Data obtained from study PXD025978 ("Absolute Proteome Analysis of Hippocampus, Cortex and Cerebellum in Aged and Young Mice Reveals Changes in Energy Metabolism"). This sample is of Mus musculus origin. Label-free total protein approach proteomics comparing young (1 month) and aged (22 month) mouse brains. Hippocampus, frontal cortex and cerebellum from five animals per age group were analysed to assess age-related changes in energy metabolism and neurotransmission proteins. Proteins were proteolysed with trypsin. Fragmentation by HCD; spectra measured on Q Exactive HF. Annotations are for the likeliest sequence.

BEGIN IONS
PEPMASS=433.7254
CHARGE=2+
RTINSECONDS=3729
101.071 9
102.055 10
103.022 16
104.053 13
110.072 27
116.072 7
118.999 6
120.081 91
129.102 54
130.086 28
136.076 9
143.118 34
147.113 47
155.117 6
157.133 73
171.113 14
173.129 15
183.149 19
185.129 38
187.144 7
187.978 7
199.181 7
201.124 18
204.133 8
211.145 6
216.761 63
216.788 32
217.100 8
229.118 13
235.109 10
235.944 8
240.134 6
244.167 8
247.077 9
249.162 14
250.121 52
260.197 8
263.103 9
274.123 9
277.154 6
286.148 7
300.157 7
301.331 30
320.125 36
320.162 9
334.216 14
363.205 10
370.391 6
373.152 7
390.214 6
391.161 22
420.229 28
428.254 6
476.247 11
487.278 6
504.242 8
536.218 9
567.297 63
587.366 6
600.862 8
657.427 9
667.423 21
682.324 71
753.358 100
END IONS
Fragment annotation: {"147.113": "y1 +K", "250.121": "y2 +C", "363.205": "y3 +L", "420.229": "y4 +G", "567.297": "y5 +F", "682.324": "y6 +D", "753.358": "y7 +A", "185.129": "b2 +IA", "300.157": "b3 +D", "504.242": "b5 +FG", "129.102": "y1-H2O", "130.086": "y1-NH3", "157.133": "a2", "476.247": "a5", "143.118": "internal GL-CO", "171.113": "internal GL", "217.100": "internal LC", "235.109": "internal DF-CO", "263.103": "internal DF", "274.123": "internal GLC", "320.125": "internal DFG", "391.161": "internal ADFG", "120.081": "immonium F"}
Proposed sequence: IADFGLCK, 0.99
Calculated mass: 865.4368 Da
Mass error: -0.6 ppm
Bonds covered: 7 of 7
Measured neutral mass: 865.436 Da